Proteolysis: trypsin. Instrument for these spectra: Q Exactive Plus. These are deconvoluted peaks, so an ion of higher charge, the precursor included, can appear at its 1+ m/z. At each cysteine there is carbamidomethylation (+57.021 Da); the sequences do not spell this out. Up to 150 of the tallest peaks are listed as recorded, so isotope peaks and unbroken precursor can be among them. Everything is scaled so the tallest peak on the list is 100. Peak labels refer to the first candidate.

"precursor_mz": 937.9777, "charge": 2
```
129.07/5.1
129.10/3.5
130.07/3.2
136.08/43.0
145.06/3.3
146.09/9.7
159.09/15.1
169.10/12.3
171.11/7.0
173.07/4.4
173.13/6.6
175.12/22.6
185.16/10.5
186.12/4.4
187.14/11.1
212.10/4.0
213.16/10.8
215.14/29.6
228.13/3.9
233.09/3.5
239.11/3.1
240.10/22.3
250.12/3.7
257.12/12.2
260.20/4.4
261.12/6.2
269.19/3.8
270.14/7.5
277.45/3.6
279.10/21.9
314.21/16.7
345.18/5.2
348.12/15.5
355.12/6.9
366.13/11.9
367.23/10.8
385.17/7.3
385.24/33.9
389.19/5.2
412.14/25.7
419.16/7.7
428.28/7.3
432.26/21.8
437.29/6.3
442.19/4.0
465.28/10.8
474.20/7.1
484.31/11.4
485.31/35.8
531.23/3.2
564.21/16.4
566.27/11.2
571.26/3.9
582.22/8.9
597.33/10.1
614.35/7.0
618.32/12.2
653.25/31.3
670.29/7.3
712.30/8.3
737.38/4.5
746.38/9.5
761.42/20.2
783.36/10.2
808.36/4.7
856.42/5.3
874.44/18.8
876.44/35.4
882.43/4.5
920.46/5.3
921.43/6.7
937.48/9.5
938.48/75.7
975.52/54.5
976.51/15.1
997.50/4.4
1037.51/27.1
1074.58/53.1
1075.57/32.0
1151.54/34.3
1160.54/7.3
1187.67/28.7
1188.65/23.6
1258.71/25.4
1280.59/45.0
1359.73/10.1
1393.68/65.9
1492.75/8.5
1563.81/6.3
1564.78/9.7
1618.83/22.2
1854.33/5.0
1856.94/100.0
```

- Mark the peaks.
    260.20 y2
  428.28 y4
  485.31 y5
  614.35 y6
  761.42 y7
  876.44 y8
  975.52 y9
  1074.58 y10
  1187.67 y11
  1258.71 y12
  1359.73 y13
  1618.83 y16
  257.12 b2
  129.10 y1-H2O
  314.21 y3-NH3
  597.33 y6-NH3
  239.11 b2-H2O
  240.10 b2-NH3
  355.12 b3-NH3
  412.14 b4-NH3
  783.36 b8-H2O
  882.43 b9-H2O
  385.24 TALV internal

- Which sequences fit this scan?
  QQDGSTALVVDFEGPALK (99%)